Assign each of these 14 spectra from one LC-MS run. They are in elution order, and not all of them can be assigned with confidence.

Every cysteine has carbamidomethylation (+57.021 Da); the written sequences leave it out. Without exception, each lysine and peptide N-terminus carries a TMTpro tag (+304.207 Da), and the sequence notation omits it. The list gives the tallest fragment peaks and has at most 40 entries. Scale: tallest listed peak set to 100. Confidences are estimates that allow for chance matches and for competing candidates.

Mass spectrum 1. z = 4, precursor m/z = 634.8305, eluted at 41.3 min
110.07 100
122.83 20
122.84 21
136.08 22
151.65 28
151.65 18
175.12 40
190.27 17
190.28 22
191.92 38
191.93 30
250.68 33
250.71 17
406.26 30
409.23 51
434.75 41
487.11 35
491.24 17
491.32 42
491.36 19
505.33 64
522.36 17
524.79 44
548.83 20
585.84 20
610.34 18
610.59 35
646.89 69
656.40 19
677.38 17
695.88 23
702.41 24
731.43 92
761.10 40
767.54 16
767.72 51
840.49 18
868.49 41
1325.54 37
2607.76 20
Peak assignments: 175.12 -> y1 | 409.23 -> y3 | 695.88 -> y9^2 | 406.26 -> b1 | 505.33 -> b2 | 731.43 -> b4 | 868.49 -> b5 | 434.75 -> b5^2 | 548.83 -> y7-98^2 | 646.89 -> y9-98^2 | 524.79 -> b7-98^2 | 840.49 -> a5 | 610.34 -> parent-98^4 | 110.07 -> immonium H | 610.59 -> parent-98^4 13C
Possible sequences:
* TVPEHPT[+79.9663]PVVSKS[+79.9663]PHR - 0.80
* TVPEHPT[+79.9663]PVVS[+79.9663]KSPHR - 0.20
The site of the modification is ambiguous.
Species: Mus musculus

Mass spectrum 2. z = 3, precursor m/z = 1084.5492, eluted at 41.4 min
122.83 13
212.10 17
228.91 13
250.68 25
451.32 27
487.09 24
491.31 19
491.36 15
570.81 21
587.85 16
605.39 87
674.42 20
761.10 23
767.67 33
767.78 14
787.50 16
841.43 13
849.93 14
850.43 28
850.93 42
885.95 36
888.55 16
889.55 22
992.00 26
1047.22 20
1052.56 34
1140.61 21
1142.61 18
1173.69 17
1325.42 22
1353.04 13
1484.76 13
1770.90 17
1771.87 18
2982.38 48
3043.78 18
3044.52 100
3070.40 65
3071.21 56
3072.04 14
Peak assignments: 451.32 -> y1 | 605.39 -> y3 | 841.43 -> y13^2 | 1140.61 -> b7 | 570.81 -> b7^2 | 849.93 -> b13^2 | 491.31 -> y2-17 | 674.42 -> y4-98 | 787.50 -> y5-98 | 888.55 -> y6-98 | 1173.69 -> y9-98 | 850.43 -> b13^2 13C | 850.93 -> b13^2 13C2
Possible sequences:
* REHANIDAQSGSQAPNPSTTIS[+79.9663]PGK - 0.90
Elemental formula: C121[13C]14H222N37[15N]4O49P
Species: Mus musculus

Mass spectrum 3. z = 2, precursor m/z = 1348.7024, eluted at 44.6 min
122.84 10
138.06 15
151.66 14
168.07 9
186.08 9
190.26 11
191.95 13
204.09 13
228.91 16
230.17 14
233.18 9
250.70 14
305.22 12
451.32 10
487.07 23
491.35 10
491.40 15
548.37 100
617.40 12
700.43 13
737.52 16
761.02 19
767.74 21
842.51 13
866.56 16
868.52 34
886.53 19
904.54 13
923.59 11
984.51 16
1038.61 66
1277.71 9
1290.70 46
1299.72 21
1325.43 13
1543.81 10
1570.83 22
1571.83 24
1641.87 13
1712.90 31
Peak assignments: 451.32 -> y1 | 548.37 -> y2 | 984.51 -> y6 | 737.52 -> b1 | 866.56 -> b2 | 923.59 -> b3 | 1038.61 -> b4 | 1570.83 -> b10 | 1641.87 -> b11 | 1712.90 -> b12 | 617.40 -> y3-98 | 886.53 -> y6-98 | 1299.72 -> parent-98^2 | 305.22 -> cleaved tag | 1571.83 -> b10 13C
Possible sequences:
* KEGDGSATTDAAPATS[+79.9663]PK - 0.98
Elemental formula: C93[13C]21H190N23[15N]6O42P
Species: Mus musculus

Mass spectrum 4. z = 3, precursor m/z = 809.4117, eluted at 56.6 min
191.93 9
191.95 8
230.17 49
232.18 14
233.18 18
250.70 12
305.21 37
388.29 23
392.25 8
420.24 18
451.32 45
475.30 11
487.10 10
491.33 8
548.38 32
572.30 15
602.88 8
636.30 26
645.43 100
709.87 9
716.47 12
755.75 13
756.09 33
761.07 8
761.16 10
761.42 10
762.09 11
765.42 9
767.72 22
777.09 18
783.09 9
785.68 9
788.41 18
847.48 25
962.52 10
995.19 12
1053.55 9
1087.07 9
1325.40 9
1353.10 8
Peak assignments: 451.32 -> y1 | 548.38 -> y2 | 645.43 -> y3 | 716.47 -> y4 | 420.24 -> b1 | 636.30 -> b3-98 | 392.25 -> a1 | 305.21 -> cleaved tag
Possible sequences:
* DM[+15.9949]S[+79.9663]PSKDNMAPPK - 0.90
* DM[+15.9949]SPS[+79.9663]KDNMAPPK - 0.05
The site of the modification is ambiguous.
Elemental formula: C82[13C]21H172N19[15N]6O34PS2
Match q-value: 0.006
Species: Mus musculus

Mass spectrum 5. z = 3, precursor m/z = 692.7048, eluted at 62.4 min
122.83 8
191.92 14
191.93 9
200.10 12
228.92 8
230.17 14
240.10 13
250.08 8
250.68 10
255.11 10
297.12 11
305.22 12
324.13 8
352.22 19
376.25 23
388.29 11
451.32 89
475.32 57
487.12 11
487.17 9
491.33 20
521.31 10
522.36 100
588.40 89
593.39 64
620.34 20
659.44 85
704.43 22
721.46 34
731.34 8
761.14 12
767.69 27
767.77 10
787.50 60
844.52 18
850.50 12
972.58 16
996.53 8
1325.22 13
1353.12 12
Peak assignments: 451.32 -> y1 | 522.36 -> y2 | 593.39 -> y3 | 721.46 -> y4 | 850.50 -> y5 | 376.25 -> b1 | 475.32 -> b2 | 588.40 -> b3 | 659.44 -> b4 | 787.50 -> b5 | 844.52 -> b6 | 972.58 -> b7 | 704.43 -> y4-17 | 200.10 -> int. AQ | 305.22 -> cleaved tag
Possible sequences:
* AVLAQGQS[+79.9663]SEQAAK - 0.75
* AVLAQGQSS[+79.9663]EQAAK - 0.25
The site of the modification is ambiguous.
Species: Mus musculus

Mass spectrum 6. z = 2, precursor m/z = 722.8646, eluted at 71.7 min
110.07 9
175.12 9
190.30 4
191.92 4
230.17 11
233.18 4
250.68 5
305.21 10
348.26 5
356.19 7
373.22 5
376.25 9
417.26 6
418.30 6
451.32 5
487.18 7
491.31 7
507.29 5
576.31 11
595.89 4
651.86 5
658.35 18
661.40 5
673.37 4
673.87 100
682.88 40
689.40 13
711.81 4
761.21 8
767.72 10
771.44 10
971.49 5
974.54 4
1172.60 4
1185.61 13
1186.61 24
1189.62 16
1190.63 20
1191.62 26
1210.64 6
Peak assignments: 175.12 -> y1 | 373.22 -> y3 | 658.35 -> y6 | 771.44 -> y7 | 376.25 -> b1 | 507.29 -> b2 | 356.19 -> y3-17 | 971.49 -> y9-98 | 576.31 -> b3-98 | 689.40 -> b4-98 | 974.54 -> b7-98 | 348.26 -> a1 | 673.87 -> parent-98^2 | 305.21 -> cleaved tag
Possible sequences:
* AMS[+79.9663]IPTSPTR - 0.99
Elemental formula: C52[13C]7H103N14[15N]2O21PS
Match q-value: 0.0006

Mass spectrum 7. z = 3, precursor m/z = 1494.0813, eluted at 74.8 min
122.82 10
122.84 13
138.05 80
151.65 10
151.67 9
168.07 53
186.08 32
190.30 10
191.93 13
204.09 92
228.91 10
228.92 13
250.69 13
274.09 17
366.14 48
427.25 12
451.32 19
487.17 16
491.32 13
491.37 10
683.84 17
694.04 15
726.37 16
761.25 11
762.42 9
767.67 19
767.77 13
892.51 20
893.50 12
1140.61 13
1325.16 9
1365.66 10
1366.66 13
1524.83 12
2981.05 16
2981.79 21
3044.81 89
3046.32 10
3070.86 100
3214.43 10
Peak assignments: 451.32 -> y1 | 892.51 -> y5 | 1365.66 -> y9 | 762.42 -> b9^2 | 1140.61 -> b17^2 | 1366.66 -> y9 13C
Possible sequences:
* KVEEGAEGDGVASNTQVQASALS[+79.9663]PTPSECPESQK - 0.30
* KVEEGAEGDGVASNTQVQASALSPT[+79.9663]PSECPESQK - 0.20
* KVEEGAEGDGVASNTQVQAS[+79.9663]ALSPTPSECPESQK - 0.10
* another sequence or form - 0.40
The site of the modification is ambiguous.

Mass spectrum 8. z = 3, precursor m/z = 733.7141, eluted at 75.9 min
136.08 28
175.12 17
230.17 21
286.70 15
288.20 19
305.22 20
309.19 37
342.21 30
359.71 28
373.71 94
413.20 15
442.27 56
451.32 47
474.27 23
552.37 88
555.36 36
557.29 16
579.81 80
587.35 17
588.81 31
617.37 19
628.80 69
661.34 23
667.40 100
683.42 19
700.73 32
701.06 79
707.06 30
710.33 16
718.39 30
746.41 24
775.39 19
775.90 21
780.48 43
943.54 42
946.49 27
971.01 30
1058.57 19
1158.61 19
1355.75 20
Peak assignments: 451.32 -> y1 | 552.37 -> y2 | 667.40 -> y3 | 780.48 -> y4 | 943.54 -> y5 | 1058.57 -> y6 | 1355.75 -> y9 | 628.80 -> b8^2 | 710.33 -> b9^2 | 617.37 -> b3-98 | 309.19 -> b3-98^2 | 746.41 -> b4-98 | 373.71 -> b4-98^2 | 1158.61 -> b8-98 | 579.81 -> b8-98^2 | 661.34 -> b9-98^2 | 775.39 -> b11-98^2 | 701.06 -> parent-98^3 | 413.20 -> int. PSID | 136.08 -> immonium Y | 305.22 -> cleaved tag | 775.90 -> b11-98^2 13C
Possible sequences:
* RSS[+79.9663]EPSIDYLDTK - 0.80
* RS[+79.9663]SEPSIDYLDTK - 0.15
The site of the modification is ambiguous.
Species: Mus musculus

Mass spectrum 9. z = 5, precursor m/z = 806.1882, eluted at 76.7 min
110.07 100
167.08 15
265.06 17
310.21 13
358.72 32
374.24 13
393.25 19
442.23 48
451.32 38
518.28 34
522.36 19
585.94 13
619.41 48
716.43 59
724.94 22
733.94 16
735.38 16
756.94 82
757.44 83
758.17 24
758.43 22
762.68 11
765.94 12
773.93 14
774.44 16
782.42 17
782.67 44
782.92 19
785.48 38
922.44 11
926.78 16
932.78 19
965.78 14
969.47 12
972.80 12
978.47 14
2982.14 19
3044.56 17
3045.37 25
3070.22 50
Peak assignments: 451.32 -> y1 | 522.36 -> y2 | 619.41 -> y3 | 310.21 -> y3^2 | 442.23 -> y5^2 | 518.28 -> b6^2 | 922.44 -> b22^3 | 785.48 -> y5-98 | 393.25 -> y5-98^2 | 978.47 -> y15-17^2 | 735.38 -> b10-98^2 | 110.07 -> immonium H
Possible sequences:
* RPFTNDHS[+79.9663]LDEGMGLVHSNTATEHIPS[+79.9663]PAK - 0.60
* another sequence or form - 0.40

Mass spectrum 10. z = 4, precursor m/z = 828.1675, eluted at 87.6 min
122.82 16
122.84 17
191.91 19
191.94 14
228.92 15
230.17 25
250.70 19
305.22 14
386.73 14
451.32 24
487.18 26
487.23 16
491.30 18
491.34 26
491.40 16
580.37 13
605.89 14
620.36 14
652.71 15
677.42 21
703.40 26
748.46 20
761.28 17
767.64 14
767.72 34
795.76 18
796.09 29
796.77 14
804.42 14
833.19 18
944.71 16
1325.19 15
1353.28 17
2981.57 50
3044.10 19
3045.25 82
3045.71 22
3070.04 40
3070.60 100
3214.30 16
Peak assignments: 451.32 -> y1 | 580.37 -> y2 | 677.42 -> y3 | 605.89 -> y5^2 | 652.71 -> y12^3 | 620.36 -> b3 | 703.40 -> b4-98 | 305.22 -> cleaved tag
Possible sequences:
* TDVT[+79.9663]PSTTS[+79.9663]PPSYDSVTKPEK - 0.35
* TDVT[+79.9663]PS[+79.9663]TTSPPSYDSVTKPEK - 0.10
* TDVT[+79.9663]PSTTSPPS[+79.9663]YDSVTKPEK - 0.05
* TDVT[+79.9663]PSTTSPPSYDS[+79.9663]VTKPEK - 0.05
* another sequence or form - 0.45
The site of the modification is ambiguous.

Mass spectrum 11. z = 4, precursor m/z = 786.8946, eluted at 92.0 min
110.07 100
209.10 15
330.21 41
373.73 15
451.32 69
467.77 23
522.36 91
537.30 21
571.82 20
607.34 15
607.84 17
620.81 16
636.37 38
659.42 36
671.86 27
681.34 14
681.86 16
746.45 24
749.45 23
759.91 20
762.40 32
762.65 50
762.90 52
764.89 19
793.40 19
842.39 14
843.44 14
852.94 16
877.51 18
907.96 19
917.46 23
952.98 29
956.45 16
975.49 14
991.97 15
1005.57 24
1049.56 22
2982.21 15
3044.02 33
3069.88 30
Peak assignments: 451.32 -> y1 | 522.36 -> y2 | 659.42 -> y3 | 330.21 -> y3^2 | 746.45 -> y4 | 373.73 -> y4^2 | 467.77 -> y6^2 | 1049.56 -> y7 | 681.86 -> y10^2 | 759.91 -> y12^2 | 852.94 -> y14^2 | 917.46 -> y15^2 | 952.98 -> y16^2 | 681.34 -> y17^3 | 975.49 -> b5 | 620.81 -> b7^2 | 842.39 -> b12^2 | 956.45 -> b14^2 | 991.97 -> b15^2 | 537.30 -> b2-98 | 636.37 -> b3-98 | 749.45 -> b4-98 | 877.51 -> b5-98 | 1005.57 -> b6-98 | 571.82 -> b7-98^2 | 607.34 -> b8-98^2 | 671.86 -> b9-98^2 | 764.89 -> b11-98^2 | 793.40 -> b12-98^2 | 762.40 -> parent-98^4 | 209.10 -> int. HA | 110.07 -> immonium H | 607.84 -> b8-98^2 13C | 762.65 -> parent-98^4 13C | 762.90 -> parent-98^4 13C2
Possible sequences:
* YS[+79.9663]VLQQHAEADGVEALDSTSHAK - 0.99
Elemental formula: C120[13C]14H213N32[15N]4O48P
Species: Mus musculus

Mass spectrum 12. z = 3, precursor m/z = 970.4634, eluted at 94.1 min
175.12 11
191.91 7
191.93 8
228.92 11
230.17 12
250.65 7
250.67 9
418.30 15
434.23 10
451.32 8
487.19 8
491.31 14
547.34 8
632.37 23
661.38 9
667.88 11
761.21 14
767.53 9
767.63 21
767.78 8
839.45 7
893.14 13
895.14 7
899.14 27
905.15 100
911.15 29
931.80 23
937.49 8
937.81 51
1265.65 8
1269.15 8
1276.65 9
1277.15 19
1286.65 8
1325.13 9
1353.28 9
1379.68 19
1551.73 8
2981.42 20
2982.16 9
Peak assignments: 175.12 -> y1 | 434.23 -> y4 | 632.37 -> y6 | 1379.68 -> y14 | 1551.73 -> y16 | 418.30 -> b1 | 661.38 -> b4-98 | 547.34 -> b5-98^2 | 937.81 -> parent-98^3
Possible sequences:
* LSS[+79.9663]SKS[+79.9663]GDNSSSSLGDVVTGTR - 0.30
* LSSS[+79.9663]KS[+79.9663]GDNSSSSLGDVVTGTR - 0.30
* LS[+79.9663]SSKS[+79.9663]GDNSSSSLGDVVTGTR - 0.25
The site of the modification is ambiguous.
Species: Mus musculus

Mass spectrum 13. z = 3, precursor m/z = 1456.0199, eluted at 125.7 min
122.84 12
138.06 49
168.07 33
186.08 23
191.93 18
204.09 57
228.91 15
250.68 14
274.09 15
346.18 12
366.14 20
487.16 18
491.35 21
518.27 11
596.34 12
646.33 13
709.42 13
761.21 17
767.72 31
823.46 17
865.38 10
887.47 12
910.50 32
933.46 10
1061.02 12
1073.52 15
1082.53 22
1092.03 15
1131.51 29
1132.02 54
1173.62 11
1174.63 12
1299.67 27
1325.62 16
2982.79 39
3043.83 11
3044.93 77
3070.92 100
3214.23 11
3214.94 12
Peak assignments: 346.18 -> y4 | 518.27 -> y6 | 646.33 -> y7 | 887.47 -> y9 | 1299.67 -> y13 | 1131.51 -> y22^2 | 596.34 -> b2 | 709.42 -> b3 | 823.46 -> b4 | 910.50 -> b5 | 1082.53 -> y22-98^2 | 1173.62 -> b8-98 | 1132.02 -> y22^2 13C | 1174.63 -> b8-98 13C
Possible sequences:
* QYLNSPPS[+79.9663]PGVEDPAPAPPSPGVCTS[+79.9663]PSEVQLQTAGGGR - 0.55
* QYLNSPPS[+79.9663]PGVEDPAPAPPS[+79.9663]PGVCTSPSEVQLQTAGGGR - 0.20
* QYLNSPPS[+79.9663]PGVEDPAPAPPSPGVCT[+79.9663]SPSEVQLQTAGGGR - 0.05
* another sequence or form - 0.20
The site of the modification is ambiguous.
Species: Mus musculus

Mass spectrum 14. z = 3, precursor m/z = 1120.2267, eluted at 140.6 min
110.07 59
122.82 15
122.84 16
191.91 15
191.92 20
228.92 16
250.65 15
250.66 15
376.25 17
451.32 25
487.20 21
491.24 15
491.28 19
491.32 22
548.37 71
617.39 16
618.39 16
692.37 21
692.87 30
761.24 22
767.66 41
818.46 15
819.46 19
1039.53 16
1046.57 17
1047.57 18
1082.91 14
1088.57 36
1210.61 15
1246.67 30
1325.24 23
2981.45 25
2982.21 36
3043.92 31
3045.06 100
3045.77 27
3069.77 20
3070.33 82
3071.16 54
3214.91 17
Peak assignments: 451.32 -> y1 | 548.37 -> y2 | 376.25 -> b1 | 618.39 -> b3 | 818.46 -> b5 | 1046.57 -> b7 | 617.39 -> y3-98 | 110.07 -> immonium H | 1047.57 -> b7 13C
Possible sequences:
* ALEAELDAQHLSETFDNIDNLS[+79.9663]PK - 0.90
Elemental formula: C131[13C]14H231N32[15N]4O52P
Species: Mus musculus

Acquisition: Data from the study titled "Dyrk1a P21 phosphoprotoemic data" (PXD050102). Organism of origin: Mus musculus. Recorded for this sample: material: whole brain; time: postnatal day 21; extract: phosphopeptide immunoaffinity enrichment. Proteolysis was carried out with trypsin. For these measurements the instrument was Orbitrap Fusion and fragmentation was done by HCD.